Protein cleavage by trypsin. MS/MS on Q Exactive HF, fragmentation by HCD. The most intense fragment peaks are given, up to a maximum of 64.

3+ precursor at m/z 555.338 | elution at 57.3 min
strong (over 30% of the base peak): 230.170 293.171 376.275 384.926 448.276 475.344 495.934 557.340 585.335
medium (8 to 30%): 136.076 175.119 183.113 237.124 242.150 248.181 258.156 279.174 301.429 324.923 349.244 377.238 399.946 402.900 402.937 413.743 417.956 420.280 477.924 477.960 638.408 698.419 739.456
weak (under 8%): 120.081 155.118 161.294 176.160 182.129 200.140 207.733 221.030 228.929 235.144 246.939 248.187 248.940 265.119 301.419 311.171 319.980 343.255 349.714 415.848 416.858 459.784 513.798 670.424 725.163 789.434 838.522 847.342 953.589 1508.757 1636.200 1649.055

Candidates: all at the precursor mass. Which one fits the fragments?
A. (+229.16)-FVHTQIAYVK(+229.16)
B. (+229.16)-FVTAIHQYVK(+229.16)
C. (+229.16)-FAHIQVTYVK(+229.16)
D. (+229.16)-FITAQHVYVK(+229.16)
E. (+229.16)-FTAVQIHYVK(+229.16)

Selected: C, (+229.16)-FAHIQVTYVK(+229.16). b and y ions matched to peaks: 5 for A, 5 for B, 13 for C, 5 for D and 5 for E.

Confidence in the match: secure
Interpreted peaks: 120.081 is Imm-F, 136.076 is Imm-Y, 230.170 is cleaved tag, 237.124 is int(TY-28), 242.150 is int(IQ), 265.119 is int(TY), 293.171 is b(3)^2, 349.244 is a(1), 349.714 is b(4)^2, 376.275 is y(1), 377.238 is b(1), 413.743 is b(5)^2, 420.280 is a(2), 448.276 is b(2), 475.344 is y(2), 513.798 is b(7)^2, 557.340 is a(3), 585.335 is b(3), 638.408 is y(3), 670.424 is a(4), 698.419 is b(4), 739.456 is y(4), 838.522 is y(5)